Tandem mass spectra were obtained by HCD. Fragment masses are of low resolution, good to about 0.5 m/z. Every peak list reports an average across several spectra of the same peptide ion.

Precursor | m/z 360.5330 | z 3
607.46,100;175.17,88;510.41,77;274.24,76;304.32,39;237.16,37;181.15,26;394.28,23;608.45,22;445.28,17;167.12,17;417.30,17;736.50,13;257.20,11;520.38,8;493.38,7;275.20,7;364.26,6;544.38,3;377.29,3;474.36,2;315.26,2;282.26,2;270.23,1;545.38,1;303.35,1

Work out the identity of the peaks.
175.17  y(1)
237.16  b(4)^2+
257.20  y(2)-NH3
274.24  y(2)
304.32  y(5)^2+
394.28  y(3)-NH3
493.38  y(4)-NH3
510.41  y(4)
607.46  y(5)
608.45  y(5) 13C
736.50  y(6)

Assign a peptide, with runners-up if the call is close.
  ETIEPVHVR (confidence 99%)

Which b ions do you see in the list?
b4.